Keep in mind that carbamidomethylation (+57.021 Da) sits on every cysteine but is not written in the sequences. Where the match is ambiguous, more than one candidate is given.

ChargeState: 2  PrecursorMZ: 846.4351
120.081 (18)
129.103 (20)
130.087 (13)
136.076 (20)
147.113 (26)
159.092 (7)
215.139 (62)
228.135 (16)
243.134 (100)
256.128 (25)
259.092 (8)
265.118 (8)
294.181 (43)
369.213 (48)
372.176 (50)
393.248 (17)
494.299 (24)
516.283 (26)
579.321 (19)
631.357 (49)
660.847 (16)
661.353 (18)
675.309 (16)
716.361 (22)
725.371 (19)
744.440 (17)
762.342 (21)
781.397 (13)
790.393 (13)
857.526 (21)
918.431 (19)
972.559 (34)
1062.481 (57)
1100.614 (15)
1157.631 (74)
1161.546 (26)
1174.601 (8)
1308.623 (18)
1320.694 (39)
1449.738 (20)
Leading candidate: LEEYGQDLLHTVFK, 99%
Mods: none
Formula: C78H118N18O24
Theoretical neutral mass: 1690.8566 Da
Error: -0.6 ppm
From protein: Nicotinamide phosphoribosyltransferase (NAMPT, P43490)
Precursor neutral mass: 1690.856 Da
Order not shown by the fragments: L1-E2
Marked peaks: 120.08 [imm(F)], 129.10 [y1-H2O], 130.09 [y1-NH3], 136.08 [imm(Y)], 147.11 [y1], 215.14 [a2], 243.13 [b2], 259.09 [int. EE], 294.18 [y2], 372.18 [b3], 393.25 [y3], 494.30 [y4], 579.32 [y10^2], 631.36 [y5], 660.85 [y11^2], 661.35 [y11^2+i], 716.36 [y12-H2O^2], 725.37 [y12^2], 744.44 [y6], 857.53 [y7], 972.56 [y8], 1100.61 [y9], 1157.63 [y10], 1320.69 [y11], 1449.74 [y12]

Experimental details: Sample: Homo sapiens. The sample: run type: fraction series; strain: MHCC97H; material: cells; health: hepatocellular carcinoma; method: Q Exactive, data-dependent LC-MS/MS; fraction: fraction 10. Fragmentation mode: HCD.